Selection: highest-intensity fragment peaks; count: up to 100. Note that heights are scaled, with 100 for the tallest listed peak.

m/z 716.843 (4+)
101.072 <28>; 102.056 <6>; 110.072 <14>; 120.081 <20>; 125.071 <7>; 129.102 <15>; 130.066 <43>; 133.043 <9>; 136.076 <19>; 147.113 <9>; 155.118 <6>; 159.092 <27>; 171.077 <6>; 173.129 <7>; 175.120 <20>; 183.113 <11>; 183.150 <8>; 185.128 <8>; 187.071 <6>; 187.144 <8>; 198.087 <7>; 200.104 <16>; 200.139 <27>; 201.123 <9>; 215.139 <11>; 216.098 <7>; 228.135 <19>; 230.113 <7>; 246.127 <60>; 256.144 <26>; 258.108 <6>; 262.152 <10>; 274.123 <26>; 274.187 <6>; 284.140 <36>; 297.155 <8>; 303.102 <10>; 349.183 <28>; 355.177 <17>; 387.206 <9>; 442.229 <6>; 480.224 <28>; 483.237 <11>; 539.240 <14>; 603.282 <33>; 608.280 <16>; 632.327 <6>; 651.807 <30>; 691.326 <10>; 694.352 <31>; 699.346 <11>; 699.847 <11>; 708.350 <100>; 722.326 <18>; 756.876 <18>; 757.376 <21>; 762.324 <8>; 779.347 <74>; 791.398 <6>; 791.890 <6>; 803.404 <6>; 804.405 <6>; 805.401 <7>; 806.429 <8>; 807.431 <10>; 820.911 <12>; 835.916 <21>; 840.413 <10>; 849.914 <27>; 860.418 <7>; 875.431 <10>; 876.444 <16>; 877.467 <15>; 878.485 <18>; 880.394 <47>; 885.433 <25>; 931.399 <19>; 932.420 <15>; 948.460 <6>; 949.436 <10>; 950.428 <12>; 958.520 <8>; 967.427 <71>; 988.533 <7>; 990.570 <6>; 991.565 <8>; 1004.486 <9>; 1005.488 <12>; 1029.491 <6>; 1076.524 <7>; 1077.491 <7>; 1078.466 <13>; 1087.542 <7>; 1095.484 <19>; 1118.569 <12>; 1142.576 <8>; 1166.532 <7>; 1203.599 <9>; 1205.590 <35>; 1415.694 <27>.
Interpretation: C[+57.0215]ILTWHHQEPLPWAQSTGNQMSSR
Match confidence: very high, 99%
Close rivals: -
PTMs: carbamidomethylation on C1
Chemical formula: C124H186N38O37S2
Theoretical neutral mass: 2863.3283 Da
Intensity explained: 62%
Cleavages seen: 18 of 23
Source protein: Gephyrin (GPHN, Q9NQX3)
Stretches of unproven order: C1-I2, T4-H7, Q8-E9
Peak annotations: 101.072 (immonium Q), 102.056 (immonium E), 110.072 (immonium H), 133.043 (a1), 159.092 (immonium W), 175.120 (y1), 187.144 (LT-CO internal), 198.087 (QS-H2O internal), 200.104 (AQ internal), 215.139 (LT internal), 216.098 (QS internal), 230.113 (QE-CO internal), 246.127 (a2), 256.144 (PW-CO internal), 258.108 (QE internal), 262.152 (y2), 274.123 (b2), 284.140 (PW internal), 349.183 (y3), 355.177 (PWA internal), 387.206 (b3), 480.224 (y4), 483.237 (PWAQ internal), 539.240 (y10-H2O²⁺), 603.282 (b9²⁺), 608.280 (y5), 651.807 (b10²⁺), 699.346 (b11-H2O²⁺), 699.847 (b11-H2O²⁺ isotope), 708.350 (b11²⁺), 722.326 (y6), 756.876 (b12²⁺), 757.376 (b12²⁺ isotope), 762.324 (y7-NH3), 779.347 (y7), 849.914 (b13²⁺), 880.394 (y8), 885.433 (b14²⁺), 948.460 (b7), 950.428 (y17-NH3²⁺), 967.427 (y9), 1078.466 (y10-NH3), 1095.484 (y10), 1166.532 (y11), 1415.694 (b11)

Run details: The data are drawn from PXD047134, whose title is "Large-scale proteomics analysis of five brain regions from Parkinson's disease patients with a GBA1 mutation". This sample is of Homo sapiens origin. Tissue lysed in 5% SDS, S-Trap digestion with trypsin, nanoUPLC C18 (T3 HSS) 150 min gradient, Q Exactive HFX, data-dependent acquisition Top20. The enzyme used for digestion was trypsin. Fragmentation = HCD.